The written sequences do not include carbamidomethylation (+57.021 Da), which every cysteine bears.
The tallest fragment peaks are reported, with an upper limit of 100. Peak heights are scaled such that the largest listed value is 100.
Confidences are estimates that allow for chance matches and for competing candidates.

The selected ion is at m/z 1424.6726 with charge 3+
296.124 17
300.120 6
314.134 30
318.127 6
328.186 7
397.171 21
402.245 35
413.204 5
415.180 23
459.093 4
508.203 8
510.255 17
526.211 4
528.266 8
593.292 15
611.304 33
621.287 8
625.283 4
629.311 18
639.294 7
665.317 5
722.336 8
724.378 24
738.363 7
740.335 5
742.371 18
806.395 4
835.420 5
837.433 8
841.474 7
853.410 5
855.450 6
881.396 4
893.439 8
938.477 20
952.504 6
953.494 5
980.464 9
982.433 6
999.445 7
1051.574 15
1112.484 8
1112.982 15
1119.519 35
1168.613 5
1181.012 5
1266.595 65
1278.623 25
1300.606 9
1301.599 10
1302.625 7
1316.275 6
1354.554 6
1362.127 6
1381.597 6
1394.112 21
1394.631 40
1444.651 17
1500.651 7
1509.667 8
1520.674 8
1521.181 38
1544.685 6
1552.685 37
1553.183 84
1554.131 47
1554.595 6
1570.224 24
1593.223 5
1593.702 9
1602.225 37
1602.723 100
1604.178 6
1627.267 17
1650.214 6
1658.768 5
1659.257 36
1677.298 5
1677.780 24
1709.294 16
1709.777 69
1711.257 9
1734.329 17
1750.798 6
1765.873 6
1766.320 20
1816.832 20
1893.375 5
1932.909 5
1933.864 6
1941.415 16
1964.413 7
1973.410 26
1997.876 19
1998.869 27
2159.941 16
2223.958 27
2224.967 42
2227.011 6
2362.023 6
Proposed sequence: VVEPSETLTIVSETPTEVHPEPSPSTM[Oxidation]DFPESSTTDVQR, probability 0.90
Modifications: oxidation on M27; Molecular formula: C182H287N45O71S; Precursor mass error: +0.2 ppm; Intensity explained: 55%; Cleavages seen: 18 of 38; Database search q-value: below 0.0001; Source protein: Protein SON (Son, Q9QX47); Residues: 295-333; Organism: Mus musculus
Peaks accounted for:
m/z 296.124: internal-EPS-H2O
m/z 300.120: internal-SET-H2O
m/z 314.134: internal-EPS
m/z 318.127: internal-SET
m/z 328.186: b3
m/z 402.245: y3
m/z 413.204: internal-VEPS
m/z 415.180: internal-PSET
m/z 528.266: internal-PSETL
m/z 625.283: y11-NH3++
m/z 629.311: internal-PSETLT
m/z 742.371: b7
m/z 806.395: y7
m/z 837.433: b8-H2O
m/z 855.450: b8
m/z 893.439: y8
m/z 938.477: b9-H2O
m/z 999.445: y18++
m/z 1051.574: b10-H2O
m/z 1112.484: y20++
m/z 1112.982: y20++ iso1
m/z 1119.519: y10
m/z 1181.012: y21++
m/z 1266.595: y11
m/z 1278.623: b24++
m/z 1362.127: y25-CH4SO++
m/z 1381.597: y12
m/z 1394.112: y25++
m/z 1444.651: y26++
m/z 1500.651: y27-NH3++
m/z 1552.685: y28++
m/z 1553.183: y28++ iso1
m/z 1570.224: y29-CH4SO++
m/z 1593.223: y29-H2O++
m/z 1593.702: y29-NH3++
m/z 1602.225: y29++
m/z 1602.723: y29++ iso1
m/z 1658.768: y30++
m/z 1709.294: y31++
m/z 1933.864: y18-CH4SO
m/z 1964.413: y36-NH3++
m/z 1997.876: y18
m/z 1998.869: y18 iso1
m/z 2223.958: y20
m/z 2224.967: y20 iso1

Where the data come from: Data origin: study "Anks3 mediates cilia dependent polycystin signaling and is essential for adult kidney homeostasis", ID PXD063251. Sample origin: Mus musculus. Experimental condition: strain: Pkd1 flox/flox; Pax8rtTA; TetOCre; material: primary kidney cell culture; extract: anti-Anks3 immunoprecipitate, 75 kDa gel band. The proteins had been digested by trypsin. MS/MS acquired on Q Exactive Plus.